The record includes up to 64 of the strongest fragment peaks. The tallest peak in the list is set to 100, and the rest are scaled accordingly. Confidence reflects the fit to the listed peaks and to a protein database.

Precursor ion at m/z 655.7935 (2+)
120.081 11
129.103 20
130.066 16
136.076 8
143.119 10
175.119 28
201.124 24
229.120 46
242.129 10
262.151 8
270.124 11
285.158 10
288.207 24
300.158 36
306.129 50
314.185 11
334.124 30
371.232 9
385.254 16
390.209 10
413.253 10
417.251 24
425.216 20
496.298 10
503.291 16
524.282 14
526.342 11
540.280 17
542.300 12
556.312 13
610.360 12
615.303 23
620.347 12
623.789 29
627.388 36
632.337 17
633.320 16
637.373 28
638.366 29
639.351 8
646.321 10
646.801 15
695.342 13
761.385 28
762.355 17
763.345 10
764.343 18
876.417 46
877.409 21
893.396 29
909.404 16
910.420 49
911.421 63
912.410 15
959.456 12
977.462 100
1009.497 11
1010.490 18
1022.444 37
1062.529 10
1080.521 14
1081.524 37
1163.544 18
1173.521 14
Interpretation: M(+15.99)WTDEEIQSR
Estimated probability: 99%
Mods: oxidation on M1; Theoretical neutral mass: 1309.5609 Da; Matched intensity: 31%; Bonds covered: 9 of 9; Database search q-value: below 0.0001
Ion assignments:
y1	175.119
y2	262.151
y3	390.209
y4	503.291
y5	632.337
y6	761.385
y7	876.417
y8	977.462
y9	1163.544
b2	334.124
y5-17	615.303
y8-18	959.456
b2-64	270.124
a2	306.129
prec-64^2	623.789

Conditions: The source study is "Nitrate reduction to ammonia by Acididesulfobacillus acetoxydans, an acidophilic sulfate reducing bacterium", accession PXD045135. The sample was obtained from Acididesulfobacillus acetoxydans. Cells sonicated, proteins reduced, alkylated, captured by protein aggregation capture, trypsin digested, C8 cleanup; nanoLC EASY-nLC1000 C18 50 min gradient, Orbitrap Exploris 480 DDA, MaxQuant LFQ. Recorded for this sample: strain: DSM 29876; material: cells; medium: anoxic basal medium with glycerol and yeast extract; time: mid-exponential phase; treatment: nitrate as electron acceptor (20 mM nitrate). The digest was prepared with trypsin. Fragmentation: HCD; instrument: Orbitrap Exploris 480.